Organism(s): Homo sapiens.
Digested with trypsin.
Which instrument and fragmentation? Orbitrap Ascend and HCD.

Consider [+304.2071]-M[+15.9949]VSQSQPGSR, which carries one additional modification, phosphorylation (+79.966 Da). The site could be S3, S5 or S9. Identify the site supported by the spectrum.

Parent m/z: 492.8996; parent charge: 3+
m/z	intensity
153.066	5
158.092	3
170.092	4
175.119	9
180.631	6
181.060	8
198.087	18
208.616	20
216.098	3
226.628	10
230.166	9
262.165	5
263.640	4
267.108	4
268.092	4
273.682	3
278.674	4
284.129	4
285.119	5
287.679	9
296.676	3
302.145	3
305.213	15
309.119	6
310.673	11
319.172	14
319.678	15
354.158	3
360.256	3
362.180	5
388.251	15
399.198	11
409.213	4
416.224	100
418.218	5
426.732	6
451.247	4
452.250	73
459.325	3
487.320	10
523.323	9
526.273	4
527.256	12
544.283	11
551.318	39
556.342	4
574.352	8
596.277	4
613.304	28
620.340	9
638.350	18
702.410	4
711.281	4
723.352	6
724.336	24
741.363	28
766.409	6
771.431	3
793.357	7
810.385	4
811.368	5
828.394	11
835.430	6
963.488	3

The fragment evidence, b3 at 638.350, y6 at 711.281 and b4 at 766.409, agrees with S5 but not with S3. The ions y4^2 at 208.616, y3 at 319.172 and y4 at 416.224 fit S5 and not S9. The modification is assigned to S5: [+304.2071]-M[+15.9949]VSQS[+79.9663]QPGSR.

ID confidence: high
Peaks accounted for: 158.092 = y1-17, 175.119 = y1, 198.087 = int SQ-18, 208.616 = y4^2, 216.098 = int SQ, 263.640 = y5-18^2, 302.145 = y3-17, 305.213 = whole tag, 319.172 = y3, 399.198 = y4-17, 416.224 = y4, 452.250 = b1, 487.320 = b2-64, 523.323 = a2, 526.273 = y5-18, 527.256 = y5-17, 544.283 = y5, 551.318 = b2, 574.352 = b3-64, 613.304 = y6-98, 620.340 = b3-18, 638.350 = b3, 702.410 = b4-64, 711.281 = y6, 741.363 = y7-98, 766.409 = b4, 828.394 = y8-98, 835.430 = b5-98, 963.488 = b6-98